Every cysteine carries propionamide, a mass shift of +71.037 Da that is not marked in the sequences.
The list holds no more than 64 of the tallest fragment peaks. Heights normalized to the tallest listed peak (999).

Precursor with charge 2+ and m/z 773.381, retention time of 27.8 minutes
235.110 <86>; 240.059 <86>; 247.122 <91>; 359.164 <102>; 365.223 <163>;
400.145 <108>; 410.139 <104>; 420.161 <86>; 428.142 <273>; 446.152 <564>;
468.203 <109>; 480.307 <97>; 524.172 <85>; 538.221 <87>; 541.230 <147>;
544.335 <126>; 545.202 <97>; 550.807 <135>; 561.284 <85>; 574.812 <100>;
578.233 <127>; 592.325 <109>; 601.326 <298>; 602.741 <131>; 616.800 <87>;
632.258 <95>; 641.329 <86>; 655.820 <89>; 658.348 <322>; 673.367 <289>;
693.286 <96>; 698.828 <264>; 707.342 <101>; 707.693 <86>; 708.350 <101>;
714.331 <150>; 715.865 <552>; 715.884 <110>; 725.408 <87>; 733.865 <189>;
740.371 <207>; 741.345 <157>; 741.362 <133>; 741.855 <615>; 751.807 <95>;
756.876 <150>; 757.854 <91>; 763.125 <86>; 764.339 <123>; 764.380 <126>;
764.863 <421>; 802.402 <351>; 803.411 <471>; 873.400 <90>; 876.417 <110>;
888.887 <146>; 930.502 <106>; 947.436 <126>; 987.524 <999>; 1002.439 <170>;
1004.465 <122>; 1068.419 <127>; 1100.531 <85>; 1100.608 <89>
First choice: DDNTIGKEEIQQR
Est. probability: 0.99
Monoisotopic mass: 1544.7431 Da
Bonds covered: 9 of 12
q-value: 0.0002
Organism: Homo sapiens
Cleavage: one end was not made by the enzyme
Order not shown by the fragments: I10-R13
Labelled peaks:
m/z 987.524: y8
m/z 446.152: b4
m/z 715.865: y12^2
m/z 764.863: parent-17^2
m/z 802.402: y6
m/z 658.348: y11^2
m/z 601.326: y10^2
m/z 673.367: y5
m/z 428.142: b4-18
m/z 1002.439: b9
m/z 541.230: b5-18
m/z 550.807: y9^2
m/z 764.380: parent-18^2
m/z 592.325: y10-18^2
m/z 930.502: y7
m/z 873.400: b8
m/z 1100.608: y9

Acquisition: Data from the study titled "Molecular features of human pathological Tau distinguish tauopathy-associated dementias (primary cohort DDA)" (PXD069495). The specimen is from Homo sapiens. Conditions of this sample: material: cerebral cortex; clinical group: Alzheimer disease; extract: sarkosyl-insoluble fraction. The peptides come from proteins digested with trypsin. Instrument used: timsTOF Pro.